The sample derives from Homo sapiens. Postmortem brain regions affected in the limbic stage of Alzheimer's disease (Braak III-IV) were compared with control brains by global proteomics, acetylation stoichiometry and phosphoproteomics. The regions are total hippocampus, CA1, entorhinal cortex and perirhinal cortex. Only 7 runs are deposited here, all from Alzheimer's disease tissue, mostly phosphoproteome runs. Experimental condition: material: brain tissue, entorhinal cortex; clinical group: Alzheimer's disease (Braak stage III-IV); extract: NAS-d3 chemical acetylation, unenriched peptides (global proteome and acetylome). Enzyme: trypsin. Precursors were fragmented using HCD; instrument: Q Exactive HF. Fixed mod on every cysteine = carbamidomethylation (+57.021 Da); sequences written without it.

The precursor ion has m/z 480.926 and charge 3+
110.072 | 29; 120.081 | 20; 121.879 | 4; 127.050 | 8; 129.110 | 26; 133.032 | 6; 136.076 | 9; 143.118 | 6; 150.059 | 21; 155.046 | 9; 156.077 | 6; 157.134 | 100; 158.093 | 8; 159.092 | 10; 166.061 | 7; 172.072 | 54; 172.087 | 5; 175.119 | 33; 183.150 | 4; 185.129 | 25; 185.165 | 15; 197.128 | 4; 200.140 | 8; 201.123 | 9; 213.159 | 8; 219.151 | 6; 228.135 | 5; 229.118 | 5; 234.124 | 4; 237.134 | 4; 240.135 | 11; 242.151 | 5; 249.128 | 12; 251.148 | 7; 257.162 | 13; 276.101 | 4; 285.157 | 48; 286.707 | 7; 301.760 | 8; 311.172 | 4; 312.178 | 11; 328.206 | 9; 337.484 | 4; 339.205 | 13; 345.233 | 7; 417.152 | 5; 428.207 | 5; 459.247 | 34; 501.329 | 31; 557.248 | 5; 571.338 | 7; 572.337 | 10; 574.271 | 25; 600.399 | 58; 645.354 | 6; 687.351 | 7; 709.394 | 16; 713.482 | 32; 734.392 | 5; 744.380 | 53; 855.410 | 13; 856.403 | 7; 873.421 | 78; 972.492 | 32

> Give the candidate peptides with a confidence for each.
ALGNLVEGLDFHR
Certainty: firm, 99%
Other contenders: n/a

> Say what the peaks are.
157.134 a2+; 873.421 y7+; 172.072 internal-GN; 744.380 y6+; 285.157 internal-LGN; 459.247 y3+; 175.119 y1+; 972.492 y8+; 110.072 imm. H; 574.271 y4+; 185.129 b2+; 120.081 imm. F; 185.165 internal-LV-CO; 855.410 y7-H2O+; 312.178 y2+; 201.123 internal-VE-CO; 200.140 internal-NL-CO; 158.093 y1-NH3+; 213.159 internal-LV; 856.403 y7-NH3+; 228.135 internal-NL; 428.207 y7-H2O++; 242.151 b3+; 229.118 internal-VE; 557.248 y4-NH3+

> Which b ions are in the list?
b2 and b3.